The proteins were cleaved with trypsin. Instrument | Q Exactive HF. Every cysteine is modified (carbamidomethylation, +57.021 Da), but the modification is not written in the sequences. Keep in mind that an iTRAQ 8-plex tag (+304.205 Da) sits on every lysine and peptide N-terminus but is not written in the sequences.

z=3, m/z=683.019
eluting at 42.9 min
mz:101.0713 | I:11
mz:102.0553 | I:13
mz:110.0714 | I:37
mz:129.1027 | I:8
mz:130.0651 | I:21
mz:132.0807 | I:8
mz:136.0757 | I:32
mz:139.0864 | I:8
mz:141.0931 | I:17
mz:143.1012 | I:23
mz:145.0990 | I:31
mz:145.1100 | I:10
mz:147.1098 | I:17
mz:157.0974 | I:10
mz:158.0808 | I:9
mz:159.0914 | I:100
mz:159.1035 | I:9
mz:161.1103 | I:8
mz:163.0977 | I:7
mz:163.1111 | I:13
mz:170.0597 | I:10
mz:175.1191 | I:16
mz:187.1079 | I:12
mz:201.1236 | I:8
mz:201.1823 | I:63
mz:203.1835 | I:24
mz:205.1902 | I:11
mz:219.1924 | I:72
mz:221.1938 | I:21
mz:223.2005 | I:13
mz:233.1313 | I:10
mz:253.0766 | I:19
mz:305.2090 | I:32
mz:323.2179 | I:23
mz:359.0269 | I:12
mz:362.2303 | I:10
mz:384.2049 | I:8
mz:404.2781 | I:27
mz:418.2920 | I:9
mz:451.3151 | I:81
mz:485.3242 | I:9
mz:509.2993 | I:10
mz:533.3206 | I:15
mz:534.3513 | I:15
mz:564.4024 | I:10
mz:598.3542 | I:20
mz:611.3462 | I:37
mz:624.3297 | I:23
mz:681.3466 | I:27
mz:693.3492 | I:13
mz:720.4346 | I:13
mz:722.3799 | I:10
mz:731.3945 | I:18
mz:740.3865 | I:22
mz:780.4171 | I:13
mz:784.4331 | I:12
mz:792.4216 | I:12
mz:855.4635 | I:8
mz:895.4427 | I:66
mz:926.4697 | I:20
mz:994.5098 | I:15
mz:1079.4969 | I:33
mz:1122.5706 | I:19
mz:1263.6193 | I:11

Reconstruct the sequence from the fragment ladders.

Charge 3+ and m/z 683.019 put the neutral mass of the precursor at 2046.035 Da.

The y series is read from the C-terminus and starts from water plus a proton (19.018):
y1 451.3151: +432.2973 = K(+304.21)
y2 598.3542: +147.0391 = M(+15.99)
y3 784.4331: +186.0789 = W
y4 855.4635: +71.0304 = A
From the last y ion up to MH+: 1191.58 = a stretch that the mass alone does not identify

The b series goes from the N-terminus, and its starting value is a proton (1.007):
b1 404.2781: +403.2708 = V with the terminal +304.21
b2 533.3206: +129.0425 = E
b3 693.3492: +160.0286 = C(+57.02)
b4 792.4216: +99.0724 = V
b? 1079.4969: +287.0753 = a stretch that the mass alone does not identify
b? 1263.6193: +184.1224 = a gap, perhaps A + L/I
Spacing between the final b ion and MH+ minus water: 765.41 = a stretch that the mass alone does not identify

Between the cleavages of b 1079.4969 and y 855.4635, by the precursor mass: 113.09 = L/I

That gives VECV<gap 287.0753>LAWM[+15.9949]K; these steps do not settle the rest. I and L are not distinguished.

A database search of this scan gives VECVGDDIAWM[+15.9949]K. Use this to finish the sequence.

The gap of 287.0753 is GDD, calculated 287.075.
Whole peptide: calculated 2046.038 Da, measured 2046.035.

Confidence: high
Explained peaks:
m/z 159.09: Imm-W
m/z 451.32: y(1)
m/z 1079.50: b(7)
m/z 305.21: intact tag
m/z 404.28: b(1)
m/z 598.35: y(2)
m/z 534.35: y(2)-CH4SO
m/z 533.32: b(2)
m/z 102.06: Imm-E
m/z 693.35: b(3)
m/z 720.43: y(3)-CH4SO
m/z 792.42: b(4)
m/z 784.43: y(3)
m/z 1263.62: b(9)
m/z 855.46: y(4)
m/z 384.20: y(3)-NH3++
Apparently also in the isolation window: GFDGVDVQWECK [z=3] - b(2) 509.30, y(2) 611.35, b(3) 624.33, b(4) 681.35, y(3) 740.39, b(5) 780.42, b(6) 895.44, y(4) 926.47, b(7) 994.51, b(8) 1122.57